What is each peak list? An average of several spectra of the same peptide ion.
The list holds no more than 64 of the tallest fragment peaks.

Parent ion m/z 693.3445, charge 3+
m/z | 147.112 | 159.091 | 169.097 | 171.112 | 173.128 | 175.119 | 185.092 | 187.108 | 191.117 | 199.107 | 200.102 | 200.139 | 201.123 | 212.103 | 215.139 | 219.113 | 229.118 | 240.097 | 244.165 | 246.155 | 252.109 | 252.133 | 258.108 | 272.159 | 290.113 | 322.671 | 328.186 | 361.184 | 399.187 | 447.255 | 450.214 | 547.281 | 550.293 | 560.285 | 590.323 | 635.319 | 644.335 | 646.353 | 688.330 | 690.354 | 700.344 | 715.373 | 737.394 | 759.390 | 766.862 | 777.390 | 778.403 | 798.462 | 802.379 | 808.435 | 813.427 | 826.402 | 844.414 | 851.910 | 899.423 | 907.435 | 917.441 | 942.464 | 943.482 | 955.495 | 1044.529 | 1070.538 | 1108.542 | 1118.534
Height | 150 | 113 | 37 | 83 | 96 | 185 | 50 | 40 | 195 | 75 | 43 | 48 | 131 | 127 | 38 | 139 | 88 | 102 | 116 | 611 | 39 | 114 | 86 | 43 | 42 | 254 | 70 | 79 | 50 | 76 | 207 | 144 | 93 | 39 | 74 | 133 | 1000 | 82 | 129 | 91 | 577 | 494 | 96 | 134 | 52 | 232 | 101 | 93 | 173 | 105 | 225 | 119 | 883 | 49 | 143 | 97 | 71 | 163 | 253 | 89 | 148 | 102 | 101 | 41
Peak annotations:
  175.119 y1
  246.155 y2
  361.184 y3
  547.281 y5
  644.335 y6
  322.671 y6 2+
  715.373 y7
  844.414 y8
  943.482 y9
  1044.529 y10
  219.113 b2
  635.319 b6
  777.390 b8
  826.402 y8-H2O
  191.117 a2
  169.097 AP internal
  171.112 PT-CO internal
  173.128 TV-CO internal
  185.092 PS internal
  187.108 SV internal
  199.107 PT internal
  201.123 TV internal
  229.118 VE internal
  240.097 EQ-H2O internal
  258.108 EQ internal
  399.187 PSVD internal
  778.403 b8 M+1
Plausible peptides:
1. FAPTAFAAEQTVEAPSVDAR	99%
Formula: C92H140N24O31; Bond coverage: 12 of 19; Residues the ladder does not order: F1-A2, P3-F6, E9-Q10, S16-V17

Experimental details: Derived from Escherichia coli. Fragmentation type: HCD.